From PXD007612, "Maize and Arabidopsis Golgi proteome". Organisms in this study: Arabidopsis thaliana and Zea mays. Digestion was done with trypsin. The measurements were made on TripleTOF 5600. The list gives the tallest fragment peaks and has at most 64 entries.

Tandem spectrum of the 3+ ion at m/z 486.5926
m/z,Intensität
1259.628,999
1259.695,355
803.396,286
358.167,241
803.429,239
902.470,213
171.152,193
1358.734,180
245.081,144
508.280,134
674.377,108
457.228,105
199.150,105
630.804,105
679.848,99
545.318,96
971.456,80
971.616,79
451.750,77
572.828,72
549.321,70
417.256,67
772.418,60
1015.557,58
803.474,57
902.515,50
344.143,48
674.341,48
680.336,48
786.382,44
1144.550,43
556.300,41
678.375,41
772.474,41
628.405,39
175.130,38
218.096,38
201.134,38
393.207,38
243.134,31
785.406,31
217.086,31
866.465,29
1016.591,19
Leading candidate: VVDELVEEQGGKR - 0.99
Precursor mass error: +2.6 ppm
Explained intensity: 67%
Bonds covered: 8 of 12
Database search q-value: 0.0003
Precursor neutral mass: 1456.756 Da
Annotation:
- y11, 1259.63
- y7, 803.40
- internal-DEL, 358.17
- y8, 902.47
- a2, 171.15
- y12, 1358.73
- internal-DE, 245.08
- y9++, 508.28
- internal-VDEL, 457.23
- b2, 199.15
- y12++, 679.85
- y5, 545.32
- y8++, 451.75
- y4, 417.26
- y9, 1015.56
- internal-VDE, 344.14
- y6, 674.34
- y7-NH3, 786.38
- b5, 556.30
- y7-H2O++, 393.21
- internal-EL, 243.13
- y7-H2O, 785.41
- internal-DE-CO, 217.09